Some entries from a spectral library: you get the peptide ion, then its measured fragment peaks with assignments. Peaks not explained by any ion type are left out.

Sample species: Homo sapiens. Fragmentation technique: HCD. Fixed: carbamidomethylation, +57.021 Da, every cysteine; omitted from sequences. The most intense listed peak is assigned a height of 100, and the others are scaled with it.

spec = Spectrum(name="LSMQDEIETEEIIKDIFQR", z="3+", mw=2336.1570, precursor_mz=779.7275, peak_list=[(939.481, 100, "y15 2+"), (1003.512, 61, "y16 2+"), (713.023, 48, "y17 3+"), (1112.548, 43, "y18 2+"), (1069.032, 43, "y17 2+"), (760.904, 37, "y12 2+"), (817.448, 35, "y13 2+"), (881.968, 32, "y14 2+"), (995.000, 32, "y16-NH3 2+"), (201.124, 27, "b2"), (260.107, 21, "int. MQ"), (774.058, 20, "parent-NH3 3+"), (314.154, 19, "b3-H2O"), (173.129, 15, "a2"), (696.382, 14, "y11 2+"), (773.727, 10, "parent-H2O 3+"), (1104.041, 10, "y18-NH3 2+"), (678.359, 10, "y5"), (460.222, 9, "b4"), (669.343, 9, "y16 3+"), (919.535, 9, "y7"), (994.508, 9, "y16-H2O 2+"), (563.333, 8, "y4"), (806.455, 8, "y6"), (575.250, 7, "b5"), (375.134, 7, "int. MQD"), (742.038, 5, "y18 3+"), (191.085, 5, "int. SM-CO"), (1103.541, 5, "y18-H2O 2+"), (704.294, 5, "b6"), (219.081, 4, "int. SM"), (751.901, 4, "y12-H2O 2+"), (347.139, 4, "int. SMQ"), (1161.665, 4, "y9"), (872.960, 4, "y14-H2O 2+"), (581.333, 4, "y9 2+"), (930.974, 4, "y15-NH3 2+"), (1032.622, 4, "y8"), (646.357, 3, "y10 2+ iso1"), (1391.751, 3, "y11"), (450.248, 3, "y3"), (504.180, 3, "int. MQDE"), (686.284, 3, "b6-H2O"), (244.095, 3, "int. QD"), (403.731, 3, "y6 2+"), (930.476, 3, "y15-H2O 2+"), (645.860, 3, "y10 2+"), (1520.796, 3, "y12"), (175.121, 3, "y1"), (332.167, 3, "b3")])
Chance of being right: 0.99